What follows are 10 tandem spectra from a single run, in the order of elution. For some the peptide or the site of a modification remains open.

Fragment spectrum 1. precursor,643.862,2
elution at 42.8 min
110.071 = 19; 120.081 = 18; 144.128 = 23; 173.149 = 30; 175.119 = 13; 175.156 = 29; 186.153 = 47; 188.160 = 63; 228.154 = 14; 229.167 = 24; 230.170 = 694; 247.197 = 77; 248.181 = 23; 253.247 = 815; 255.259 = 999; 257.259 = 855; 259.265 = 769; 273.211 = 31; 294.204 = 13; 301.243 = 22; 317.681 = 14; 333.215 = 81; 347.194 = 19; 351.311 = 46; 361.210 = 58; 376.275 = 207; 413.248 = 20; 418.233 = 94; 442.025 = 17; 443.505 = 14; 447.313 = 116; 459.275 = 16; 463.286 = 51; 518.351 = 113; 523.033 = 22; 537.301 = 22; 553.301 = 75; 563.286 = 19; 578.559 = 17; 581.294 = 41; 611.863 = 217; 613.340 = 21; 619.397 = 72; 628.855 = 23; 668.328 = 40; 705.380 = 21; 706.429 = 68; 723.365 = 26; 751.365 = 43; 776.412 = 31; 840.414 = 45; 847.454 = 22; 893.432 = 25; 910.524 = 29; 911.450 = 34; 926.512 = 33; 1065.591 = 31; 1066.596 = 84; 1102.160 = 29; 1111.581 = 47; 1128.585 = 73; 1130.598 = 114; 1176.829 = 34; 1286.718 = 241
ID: (tmt)-M(ox)GFSTAAK(tmt) (prob. 0.90)
Intensity explained: 31%
Bond coverage: 6 of 7
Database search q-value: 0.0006
Protein match: Cupin type-1 domain-containing protein (KIW84_024656, A0A9D5BCZ9)
Precursor neutral mass: 1285.709 Da
Termini: one end was not made by the enzyme
Marked peaks: 376.275 (y1), 447.313 (y2), 518.351 (y3), 619.397 (y4), 706.429 (y5), 910.524 (y7), 581.294 (b3), 668.328 (b4), 840.414 (b6), 911.450 (b7), 563.286 (b3-H2O), 705.380 (b5-CH4SO), 751.365 (b5-H2O), 776.412 (b6-CH4SO), 847.454 (b7-CH4SO), 893.432 (b7-H2O), 553.301 (a3), 611.863 (precursor-CH4SO^2+), 1286.718 (precursor), 120.081 (imm(F)), 230.170 (tag ion)

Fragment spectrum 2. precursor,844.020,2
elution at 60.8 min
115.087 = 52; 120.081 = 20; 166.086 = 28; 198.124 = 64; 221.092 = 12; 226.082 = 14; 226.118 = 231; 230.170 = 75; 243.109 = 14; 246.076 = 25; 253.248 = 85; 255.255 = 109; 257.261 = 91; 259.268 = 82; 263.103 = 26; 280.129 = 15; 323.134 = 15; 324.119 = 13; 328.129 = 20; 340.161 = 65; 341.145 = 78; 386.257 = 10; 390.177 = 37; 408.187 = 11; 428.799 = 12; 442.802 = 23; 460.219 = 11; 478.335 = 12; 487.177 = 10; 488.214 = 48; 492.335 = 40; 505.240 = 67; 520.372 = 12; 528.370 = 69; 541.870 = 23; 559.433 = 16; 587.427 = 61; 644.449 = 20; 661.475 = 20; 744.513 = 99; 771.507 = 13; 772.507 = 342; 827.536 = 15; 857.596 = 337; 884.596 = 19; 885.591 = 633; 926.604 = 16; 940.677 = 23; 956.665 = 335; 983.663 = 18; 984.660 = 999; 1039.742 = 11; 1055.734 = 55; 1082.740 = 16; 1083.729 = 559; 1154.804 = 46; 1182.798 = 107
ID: (tmt)-K(tmt)GQLVVVPQNF (prob. 0.99)
Intensity explained: 82%
Bond coverage: 10 of 10
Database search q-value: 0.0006
Precursor neutral mass: 1686.025 Da
Termini: one end was not made by the enzyme
Marked peaks: 166.086 (y1), 280.129 (y2), 408.187 (y3), 505.240 (y4), 587.427 (b1), 644.449 (b2), 772.507 (b3), 885.591 (b4), 984.660 (b5), 1083.729 (b6), 1182.798 (b7), 263.103 (y2-NH3), 390.177 (y3-H2O), 488.214 (y4-NH3), 559.433 (a1), 744.513 (a3), 857.596 (a4), 956.665 (a5), 1055.734 (a6), 1154.804 (a7), 198.124 (PQ-CO internal), 226.118 (PQ internal), 243.109 (QN internal), 340.161 (PQN internal), 120.081 (imm(F)), 230.170 (tag ion)

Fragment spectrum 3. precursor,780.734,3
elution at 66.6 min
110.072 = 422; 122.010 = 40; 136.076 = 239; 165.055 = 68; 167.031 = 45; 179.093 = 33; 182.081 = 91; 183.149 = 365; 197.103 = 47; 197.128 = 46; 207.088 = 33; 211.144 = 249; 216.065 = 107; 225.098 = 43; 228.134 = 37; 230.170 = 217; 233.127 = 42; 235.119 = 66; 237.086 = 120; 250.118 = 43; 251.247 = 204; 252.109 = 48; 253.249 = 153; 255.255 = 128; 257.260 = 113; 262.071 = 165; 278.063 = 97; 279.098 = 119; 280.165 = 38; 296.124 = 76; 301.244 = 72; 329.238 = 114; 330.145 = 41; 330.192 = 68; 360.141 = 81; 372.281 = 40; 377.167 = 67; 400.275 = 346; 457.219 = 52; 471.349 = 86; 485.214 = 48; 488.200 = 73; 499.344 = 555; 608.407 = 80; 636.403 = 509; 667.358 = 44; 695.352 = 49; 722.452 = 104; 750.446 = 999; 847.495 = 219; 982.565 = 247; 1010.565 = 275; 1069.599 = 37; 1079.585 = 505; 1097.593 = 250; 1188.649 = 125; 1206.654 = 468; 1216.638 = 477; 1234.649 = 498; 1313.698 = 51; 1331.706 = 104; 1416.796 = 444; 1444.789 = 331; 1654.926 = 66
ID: [+229.1629]-VAVHNPYSHPLPIC[+45.9877]QINY (prob. 0.90)
Protein match: Water stress and hypersensitive response domain-containing protein (KIW84_045346, A0A9D5AWM0)
Precursor neutral mass: 2339.180 Da
Marked peaks: 182.081 (y1), 296.124 (y2), 329.238 (b1), 400.275 (b2), 499.344 (b3), 636.403 (b4), 750.446 (b5), 847.495 (b6), 1010.565 (b7), 1097.593 (b8), 1234.649 (b9), 1331.706 (b10), 1444.789 (b11), 1654.926 (b13), 279.098 (y2-NH3), 1079.585 (b8-H2O), 1216.638 (b9-H2O), 1313.698 (b10-H2O), 301.244 (a1), 372.281 (a2), 471.349 (a3), 608.407 (a4), 722.452 (a5), 982.565 (a7), 1069.599 (a8), 1206.654 (a9), 1416.796 (a11), 183.149 (PL-CO internal), 197.103 (SH-CO internal), 207.088 (SH-H2O internal), 211.144 (PL internal), 225.098 (SH internal), 228.134 (IN internal), 235.119 (HP internal), 252.109 (HN internal), 278.063 (C[+45.9877]Q internal), 360.141 (PIC[+45.9877] internal), 485.214 (PYSH internal), 488.200 (PIC[+45.9877]Q internal), 695.352 (PYSHPL internal), 110.072 (imm(H)), 136.076 (imm(Y)), 230.170 (tag ion)

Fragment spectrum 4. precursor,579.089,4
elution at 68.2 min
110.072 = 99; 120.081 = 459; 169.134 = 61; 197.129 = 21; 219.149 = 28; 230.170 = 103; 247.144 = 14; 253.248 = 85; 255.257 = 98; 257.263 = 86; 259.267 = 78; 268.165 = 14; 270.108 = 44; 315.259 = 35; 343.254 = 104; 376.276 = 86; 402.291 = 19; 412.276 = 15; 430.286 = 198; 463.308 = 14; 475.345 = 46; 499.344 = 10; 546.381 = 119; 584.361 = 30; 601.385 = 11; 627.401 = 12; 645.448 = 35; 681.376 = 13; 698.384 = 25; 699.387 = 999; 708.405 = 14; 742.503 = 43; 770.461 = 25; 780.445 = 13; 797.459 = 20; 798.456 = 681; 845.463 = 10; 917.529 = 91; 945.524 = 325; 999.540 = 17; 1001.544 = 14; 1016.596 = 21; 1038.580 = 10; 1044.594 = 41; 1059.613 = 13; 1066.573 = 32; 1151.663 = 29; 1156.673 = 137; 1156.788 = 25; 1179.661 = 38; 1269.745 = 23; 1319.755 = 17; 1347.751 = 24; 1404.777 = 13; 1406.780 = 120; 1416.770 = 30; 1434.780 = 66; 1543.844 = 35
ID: none found
Precursor neutral mass: 2312.327 Da

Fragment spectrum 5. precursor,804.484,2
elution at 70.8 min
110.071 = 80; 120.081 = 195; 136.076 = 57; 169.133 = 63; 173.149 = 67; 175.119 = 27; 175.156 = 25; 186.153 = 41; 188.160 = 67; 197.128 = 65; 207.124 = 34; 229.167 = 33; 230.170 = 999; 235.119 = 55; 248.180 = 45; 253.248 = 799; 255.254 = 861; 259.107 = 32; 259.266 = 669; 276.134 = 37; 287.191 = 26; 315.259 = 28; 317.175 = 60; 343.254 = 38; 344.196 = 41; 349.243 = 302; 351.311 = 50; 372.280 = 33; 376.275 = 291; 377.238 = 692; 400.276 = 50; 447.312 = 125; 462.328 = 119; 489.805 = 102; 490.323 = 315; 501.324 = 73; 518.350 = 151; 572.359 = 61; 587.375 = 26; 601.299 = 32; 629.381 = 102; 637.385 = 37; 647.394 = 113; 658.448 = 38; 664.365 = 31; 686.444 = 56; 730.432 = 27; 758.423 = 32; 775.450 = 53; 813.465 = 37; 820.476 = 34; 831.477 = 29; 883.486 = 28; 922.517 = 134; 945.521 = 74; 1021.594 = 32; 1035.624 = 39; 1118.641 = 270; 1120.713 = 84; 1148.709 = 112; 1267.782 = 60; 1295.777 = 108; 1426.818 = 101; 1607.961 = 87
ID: (tmt)-FLPVFQEAAK(tmt) (prob. 0.99)
Intensity explained: 50%
Bond coverage: 9 of 9
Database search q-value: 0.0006
Protein match: Protein disulfide-isomerase (KIW84_057702, A0A9D4X3V5)
Precursor neutral mass: 1606.953 Da
Marked peaks: 376.275 (y1), 447.312 (y2), 518.350 (y3), 647.394 (y4), 775.450 (y5), 922.517 (y6), 1021.594 (y7), 1118.641 (y8), 377.238 (b1), 490.323 (b2), 587.375 (b3), 686.444 (b4), 501.324 (y3-NH3), 629.381 (y4-H2O), 758.423 (y5-NH3), 349.243 (a1), 462.328 (a2), 658.448 (a4), 1607.961 (precursor), 344.196 (PVF internal), 601.299 (PVFQE internal), 120.081 (imm(F)), 230.170 (tag ion)

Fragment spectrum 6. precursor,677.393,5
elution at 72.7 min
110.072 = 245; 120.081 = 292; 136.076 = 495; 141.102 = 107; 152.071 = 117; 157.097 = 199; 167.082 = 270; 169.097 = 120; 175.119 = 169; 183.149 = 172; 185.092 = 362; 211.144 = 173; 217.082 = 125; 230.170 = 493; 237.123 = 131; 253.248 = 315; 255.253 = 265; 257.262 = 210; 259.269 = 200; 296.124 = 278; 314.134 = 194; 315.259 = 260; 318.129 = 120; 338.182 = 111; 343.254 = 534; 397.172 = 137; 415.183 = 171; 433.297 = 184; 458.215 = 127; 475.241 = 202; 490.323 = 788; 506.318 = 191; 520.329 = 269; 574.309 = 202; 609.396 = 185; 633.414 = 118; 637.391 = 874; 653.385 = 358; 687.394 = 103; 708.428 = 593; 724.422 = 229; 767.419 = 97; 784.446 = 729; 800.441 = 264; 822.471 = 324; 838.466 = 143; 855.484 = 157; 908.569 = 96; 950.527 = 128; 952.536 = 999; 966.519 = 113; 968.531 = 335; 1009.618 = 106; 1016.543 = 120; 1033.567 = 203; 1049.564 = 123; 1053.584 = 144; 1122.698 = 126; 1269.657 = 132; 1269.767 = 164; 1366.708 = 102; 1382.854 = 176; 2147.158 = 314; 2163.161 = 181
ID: (tmt)-SK(tmt)PHTIFLPQH(ox)TDADYILVVLSGK(tmt) (prob. 0.20) or (tmt)-SK(tmt)PHTIFLP(ox)QHTDADYILVVLSGK(tmt) (prob. 0.15)
Precursor neutral mass: 3381.929 Da
Marked peaks under the best match: 433.297 (y2), 520.329 (y3), 633.414 (y4), 908.569 (b4), 1009.618 (b5), 1122.698 (b6), 1269.767 (b7), 1382.854 (b8), 2163.161 (b15), 110.072 (imm(H)), 120.081 (imm(F)), 136.076 (imm(Y)), 230.170 (tag ion)

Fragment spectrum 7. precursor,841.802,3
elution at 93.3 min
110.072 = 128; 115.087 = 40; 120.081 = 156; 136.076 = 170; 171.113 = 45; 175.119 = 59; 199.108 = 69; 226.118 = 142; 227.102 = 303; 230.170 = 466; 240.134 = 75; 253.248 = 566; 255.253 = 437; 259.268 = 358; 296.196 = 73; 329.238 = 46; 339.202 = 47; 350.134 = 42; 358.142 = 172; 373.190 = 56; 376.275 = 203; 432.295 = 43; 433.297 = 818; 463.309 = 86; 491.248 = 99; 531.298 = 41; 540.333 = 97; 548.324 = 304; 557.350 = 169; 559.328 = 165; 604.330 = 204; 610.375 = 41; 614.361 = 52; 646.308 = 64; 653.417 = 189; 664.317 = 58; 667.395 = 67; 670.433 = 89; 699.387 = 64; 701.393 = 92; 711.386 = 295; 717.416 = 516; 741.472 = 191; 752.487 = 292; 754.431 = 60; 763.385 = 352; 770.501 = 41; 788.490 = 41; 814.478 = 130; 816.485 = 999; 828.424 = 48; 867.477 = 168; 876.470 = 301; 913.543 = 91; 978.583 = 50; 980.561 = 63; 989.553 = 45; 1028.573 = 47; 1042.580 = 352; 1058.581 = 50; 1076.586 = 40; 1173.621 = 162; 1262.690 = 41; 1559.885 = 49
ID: (tmt)-EM(ox)ASVLLSALYADVISPTQIR with an M+1 precursor (prob. 0.90)
Intensity explained: 19%
Bond coverage: 11 of 20
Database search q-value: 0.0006
Protein match: Peptide chain release factor 1 (KIW84_041984, A0A9D5AQ11)
Precursor neutral mass: 2522.384 Da (M+1 peak)
Marked peaks: 175.119 (y1), 614.361 (y5), 701.393 (y6), 814.478 (y7), 913.543 (y8), 1028.573 (y9), 664.317 (b4), 763.385 (b5), 876.470 (b6), 989.553 (b7), 1076.586 (b8), 646.308 (b4-H2O), 699.387 (b5-CH4SO), 1058.581 (b8-H2O), 136.076 (imm(Y)), 230.170 (tag ion)

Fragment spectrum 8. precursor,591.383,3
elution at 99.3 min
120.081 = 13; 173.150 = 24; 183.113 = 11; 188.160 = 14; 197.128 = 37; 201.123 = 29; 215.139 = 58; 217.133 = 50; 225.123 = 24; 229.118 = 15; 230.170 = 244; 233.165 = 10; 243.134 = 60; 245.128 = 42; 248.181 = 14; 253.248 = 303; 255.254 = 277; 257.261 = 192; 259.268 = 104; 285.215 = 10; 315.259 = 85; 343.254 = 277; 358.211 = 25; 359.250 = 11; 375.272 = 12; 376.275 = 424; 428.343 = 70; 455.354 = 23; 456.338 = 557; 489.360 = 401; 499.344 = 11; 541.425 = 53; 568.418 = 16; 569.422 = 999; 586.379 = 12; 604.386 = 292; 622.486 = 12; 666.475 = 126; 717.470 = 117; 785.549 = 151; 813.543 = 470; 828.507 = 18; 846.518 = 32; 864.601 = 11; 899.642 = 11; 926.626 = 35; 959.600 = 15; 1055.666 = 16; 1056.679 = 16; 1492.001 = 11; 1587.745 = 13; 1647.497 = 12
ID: (tmt)-LILPFLELDIK(tmt) (prob. 0.75)
Precursor neutral mass: 1771.127 Da
Marked peaks: 376.275 (y1), 489.360 (y2), 604.386 (y3), 717.470 (y4), 846.518 (y5), 959.600 (y6), 343.254 (b1), 456.338 (b2), 569.422 (b3), 666.475 (b4), 813.543 (b5), 926.626 (b6), 1055.666 (b7), 359.250 (y1-NH3), 586.379 (y3-H2O), 828.507 (y5-H2O), 315.259 (a1), 428.343 (a2), 541.425 (a3), 785.549 (a5), 201.123 (LD-CO internal), 215.139 (LE-CO internal), 217.133 (PF-CO internal), 225.123 (LE-H2O internal), 229.118 (LD internal), 243.134 (LE internal), 245.128 (PF internal), 358.211 (LPF internal), 120.081 (imm(F)), 230.170 (tag ion)

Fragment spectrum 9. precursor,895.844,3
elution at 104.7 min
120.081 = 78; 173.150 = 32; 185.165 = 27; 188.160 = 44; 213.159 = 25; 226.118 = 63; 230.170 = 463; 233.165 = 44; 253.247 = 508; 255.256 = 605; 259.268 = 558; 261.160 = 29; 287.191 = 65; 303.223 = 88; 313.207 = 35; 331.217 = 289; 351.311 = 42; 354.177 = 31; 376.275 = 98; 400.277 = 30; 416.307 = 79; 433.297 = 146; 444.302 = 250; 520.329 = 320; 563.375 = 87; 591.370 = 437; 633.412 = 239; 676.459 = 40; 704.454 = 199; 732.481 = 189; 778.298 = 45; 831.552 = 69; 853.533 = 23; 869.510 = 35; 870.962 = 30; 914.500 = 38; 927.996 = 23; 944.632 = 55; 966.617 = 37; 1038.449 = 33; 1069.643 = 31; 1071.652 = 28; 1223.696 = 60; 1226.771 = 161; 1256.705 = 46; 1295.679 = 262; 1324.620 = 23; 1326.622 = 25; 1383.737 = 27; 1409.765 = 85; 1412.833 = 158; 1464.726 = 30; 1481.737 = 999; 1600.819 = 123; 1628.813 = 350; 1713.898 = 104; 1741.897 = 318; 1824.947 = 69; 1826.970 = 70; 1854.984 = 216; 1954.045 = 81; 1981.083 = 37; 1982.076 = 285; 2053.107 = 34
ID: [+229.1629]-TLFLPQC[+45.9877]TDADFILVVLSGK[+229.1629] with an M+1 precursor (prob. 0.90)
Protein match: Vicilin (Q702P0)
Precursor neutral mass: 2684.510 Da (M+1 peak)
Marked peaks: 376.275 (y1), 433.297 (y2), 520.329 (y3), 633.412 (y4), 732.481 (y5), 831.552 (y6), 944.632 (y7), 331.217 (b1), 444.302 (b2), 591.370 (b3), 704.454 (b4), 303.223 (a1), 416.307 (a2), 563.375 (a3), 676.459 (a4), 120.081 (imm(F)), 230.170 (tag ion)

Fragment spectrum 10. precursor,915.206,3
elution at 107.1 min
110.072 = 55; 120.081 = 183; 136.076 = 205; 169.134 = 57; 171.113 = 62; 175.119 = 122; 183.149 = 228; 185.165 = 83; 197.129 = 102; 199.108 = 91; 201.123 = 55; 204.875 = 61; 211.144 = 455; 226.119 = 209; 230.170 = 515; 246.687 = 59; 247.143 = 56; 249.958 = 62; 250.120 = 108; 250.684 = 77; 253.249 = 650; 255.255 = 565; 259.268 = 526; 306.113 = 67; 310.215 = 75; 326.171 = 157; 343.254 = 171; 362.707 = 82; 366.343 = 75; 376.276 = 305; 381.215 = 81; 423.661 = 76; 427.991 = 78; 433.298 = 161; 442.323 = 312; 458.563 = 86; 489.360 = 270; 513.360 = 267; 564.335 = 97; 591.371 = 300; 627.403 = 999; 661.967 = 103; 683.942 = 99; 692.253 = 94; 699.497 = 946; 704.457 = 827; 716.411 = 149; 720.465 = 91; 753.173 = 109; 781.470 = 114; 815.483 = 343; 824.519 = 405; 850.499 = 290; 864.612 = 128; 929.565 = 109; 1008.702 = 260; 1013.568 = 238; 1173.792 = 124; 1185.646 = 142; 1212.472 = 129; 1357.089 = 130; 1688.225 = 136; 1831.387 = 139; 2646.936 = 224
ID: [+229.1629]-LVANPGC[+45.9877]YPTSIQLPLVPLIK[+229.1629] with an M+3 precursor (prob. 0.90)
Protein match: Probable N-acetyl-gamma-glutamyl-phosphate reductase, chloroplastic (KIW84_063014, A0A9D5A921)
Precursor neutral mass: 2742.596 Da (M+3 peak)
Marked peaks: 376.276 (y1), 489.360 (y2), 699.497 (y4), 1008.702 (y7), 343.254 (b1), 442.323 (b2), 513.360 (b3), 627.403 (b4), 781.470 (b6), 310.215 (PLV internal), 136.076 (imm(Y)), 230.170 (tag ion)

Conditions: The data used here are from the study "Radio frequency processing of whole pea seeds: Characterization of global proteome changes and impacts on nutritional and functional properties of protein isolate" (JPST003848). The origin of the sample is Lathyrus oleraceus subsp. oleraceus. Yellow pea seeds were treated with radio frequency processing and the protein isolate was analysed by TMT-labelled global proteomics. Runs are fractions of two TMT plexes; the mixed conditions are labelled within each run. Sample details: material: seed protein isolate. Digestion of the proteins employed trypsin. Source instrument: Q Exactive.